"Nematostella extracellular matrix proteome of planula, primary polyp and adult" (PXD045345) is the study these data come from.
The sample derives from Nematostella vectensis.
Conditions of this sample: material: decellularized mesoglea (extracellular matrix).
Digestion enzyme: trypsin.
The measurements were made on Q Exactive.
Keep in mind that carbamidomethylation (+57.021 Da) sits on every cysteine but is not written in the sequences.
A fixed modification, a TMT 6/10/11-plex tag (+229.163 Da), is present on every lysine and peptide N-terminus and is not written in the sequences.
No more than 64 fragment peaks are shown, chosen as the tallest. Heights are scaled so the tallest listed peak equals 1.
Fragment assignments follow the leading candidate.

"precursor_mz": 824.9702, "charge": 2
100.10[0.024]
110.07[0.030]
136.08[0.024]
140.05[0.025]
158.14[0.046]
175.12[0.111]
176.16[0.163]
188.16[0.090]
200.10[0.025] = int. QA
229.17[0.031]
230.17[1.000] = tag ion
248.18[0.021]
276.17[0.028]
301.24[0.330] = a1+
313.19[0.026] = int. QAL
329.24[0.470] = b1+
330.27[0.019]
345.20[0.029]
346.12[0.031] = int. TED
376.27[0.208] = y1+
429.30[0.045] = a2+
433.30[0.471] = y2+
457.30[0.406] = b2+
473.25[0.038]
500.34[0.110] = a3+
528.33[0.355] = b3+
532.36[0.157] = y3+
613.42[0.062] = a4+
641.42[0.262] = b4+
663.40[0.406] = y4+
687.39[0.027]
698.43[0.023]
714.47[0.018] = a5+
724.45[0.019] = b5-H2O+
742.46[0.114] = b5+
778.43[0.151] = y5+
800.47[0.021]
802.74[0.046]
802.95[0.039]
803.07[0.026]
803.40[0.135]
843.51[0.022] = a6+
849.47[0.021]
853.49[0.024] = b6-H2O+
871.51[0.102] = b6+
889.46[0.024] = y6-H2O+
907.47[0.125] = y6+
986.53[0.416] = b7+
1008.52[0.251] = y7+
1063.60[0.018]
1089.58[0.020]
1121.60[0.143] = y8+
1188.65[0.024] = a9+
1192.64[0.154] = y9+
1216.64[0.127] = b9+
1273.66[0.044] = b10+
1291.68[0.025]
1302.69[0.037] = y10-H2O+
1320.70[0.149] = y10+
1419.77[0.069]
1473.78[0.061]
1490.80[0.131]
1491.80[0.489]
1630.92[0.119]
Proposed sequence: VQALTEDMVGK [0.99]
Elemental formula: C66[13C]8H127N15[15N]2O22S
Explained intensity: 76%
Bond coverage: 10 of 10
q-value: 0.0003
Protein's organism: Nematostella vectensis
Stretches of unproven order: none